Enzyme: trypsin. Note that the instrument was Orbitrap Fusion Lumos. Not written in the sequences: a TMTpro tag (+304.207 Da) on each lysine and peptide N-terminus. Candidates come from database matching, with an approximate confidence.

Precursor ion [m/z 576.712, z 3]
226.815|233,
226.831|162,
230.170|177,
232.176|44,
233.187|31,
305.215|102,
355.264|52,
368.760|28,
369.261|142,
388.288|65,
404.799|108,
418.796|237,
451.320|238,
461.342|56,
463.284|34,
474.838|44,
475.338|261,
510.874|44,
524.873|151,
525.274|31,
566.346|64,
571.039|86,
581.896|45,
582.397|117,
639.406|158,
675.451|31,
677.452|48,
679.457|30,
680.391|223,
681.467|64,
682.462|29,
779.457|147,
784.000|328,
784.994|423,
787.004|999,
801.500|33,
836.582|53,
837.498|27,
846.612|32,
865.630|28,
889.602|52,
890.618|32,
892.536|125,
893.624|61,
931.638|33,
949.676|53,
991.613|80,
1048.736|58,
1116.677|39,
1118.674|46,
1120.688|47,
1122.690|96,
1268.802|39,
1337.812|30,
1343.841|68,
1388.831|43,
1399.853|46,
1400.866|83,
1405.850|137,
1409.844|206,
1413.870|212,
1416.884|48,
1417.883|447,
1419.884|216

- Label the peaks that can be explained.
  305.215 tag ion, 369.261 b1^2+, 418.796 b2^2+, 451.320 y1, 475.338 b3^2+, 524.873 b4^2+, 566.346 y2, 571.039 precursor-NH3^3+, 581.896 b5^2+, 639.406 b6^2+, 680.391 y3, 779.457 y4, 836.582 b2, 892.536 y5, 949.676 b3, 991.613 y6, 1048.736 b4

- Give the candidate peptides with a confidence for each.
  - KVLVNDK | 0.99

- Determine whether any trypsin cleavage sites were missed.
  Missed sites: 1, after K1.

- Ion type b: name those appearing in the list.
  b1, b2, b3, b4, b5 and b6.